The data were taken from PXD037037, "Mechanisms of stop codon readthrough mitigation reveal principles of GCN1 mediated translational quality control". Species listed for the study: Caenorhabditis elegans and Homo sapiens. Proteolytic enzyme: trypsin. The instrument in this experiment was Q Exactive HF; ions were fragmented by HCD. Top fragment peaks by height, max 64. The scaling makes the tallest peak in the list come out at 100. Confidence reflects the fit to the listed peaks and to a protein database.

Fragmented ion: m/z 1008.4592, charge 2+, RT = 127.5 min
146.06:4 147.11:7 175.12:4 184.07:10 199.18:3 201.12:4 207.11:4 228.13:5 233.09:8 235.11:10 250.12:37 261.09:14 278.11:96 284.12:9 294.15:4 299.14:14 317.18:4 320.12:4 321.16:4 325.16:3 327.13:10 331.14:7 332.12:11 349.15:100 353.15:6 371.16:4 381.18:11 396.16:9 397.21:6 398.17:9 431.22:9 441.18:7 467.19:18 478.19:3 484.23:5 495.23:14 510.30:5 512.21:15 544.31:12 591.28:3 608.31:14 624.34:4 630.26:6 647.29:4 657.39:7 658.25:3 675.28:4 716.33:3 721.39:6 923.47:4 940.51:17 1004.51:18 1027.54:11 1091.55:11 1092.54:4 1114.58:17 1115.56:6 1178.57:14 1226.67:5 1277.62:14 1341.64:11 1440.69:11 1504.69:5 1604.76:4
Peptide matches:
1. NYAYYYSSPADILNSM[Oxidation]K: 0.99
Modified residues: oxidation on M16 | Molecular formula: C91H130N20O30S | Mass error: +2.8 ppm | Share of listed intensity explained: 79% | Bond coverage: 12 of 16 | Neutral mass: 2014.904 Da
Matched peaks: 349.15 is b3, 278.11 is b2, 250.12 is a2, 1004.51 is y9, 940.51 is y9-CH4SO, 1114.58 is y11-CH4SO, 512.21 is b4, 608.31 is y5, 261.09 is b2-NH3, 299.14 is YY-CO internal, 1178.57 is y11, 544.31 is y5-CH4SO, 1027.54 is y10-CH4SO, 1091.55 is y10, 1341.64 is y12, 381.18 is y3, 1440.69 is y13-CH4SO, 332.12 is b3-NH3, 235.11 is YA internal, 327.13 is YY internal, 398.17 is YAY internal, 284.12 is PAD internal, 431.22 is y4-CH4SO, 331.14 is b3-H2O, 147.11 is y1, 657.39 is y6-CH4SO, 397.21 is PADI internal, 721.39 is y6, 1504.69 is y13, 228.13 is LN internal, 510.30 is PADIL internal, 647.29 is a5, 207.11 is YA-CO internal, 624.34 is PADILN internal, 294.15 is y2, 317.18 is y3-CH4SO, 371.16 is SPAD internal, 321.16 is a3, 675.28 is b5, 478.19 is y4-NH3, 591.28 is y5-NH3, 658.25 is b5-NH3